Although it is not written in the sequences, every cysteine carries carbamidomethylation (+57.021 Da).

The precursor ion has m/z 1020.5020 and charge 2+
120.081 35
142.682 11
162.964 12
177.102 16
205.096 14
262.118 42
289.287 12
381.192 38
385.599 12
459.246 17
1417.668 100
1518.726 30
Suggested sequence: GFGFITPESGNDLFVHFR
Probability: 90%
Next best: n/a
Mods: none
Elemental formula: C96H134N24O26
Calculated monoisotopic mass: 2038.9901 Da
Precursor error: -0.3 ppm
Share of listed intensity explained: 75%
Order not fixed by the main ion series: G1-F2, F4-I5, P7-V15, H16-R18
Peak labels: 120.081 [imm(F)] | 177.102 [a2] | 205.096 [b2] | 262.118 [b3] | 459.246 [y3] | 1417.668 [y12] | 1518.726 [y13]

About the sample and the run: Proteins were subjected to digestion with trypsin. What were the spectra measured on? Orbitrap Fusion. Fragments with a clear isotope pattern were recalculated as singly charged ions.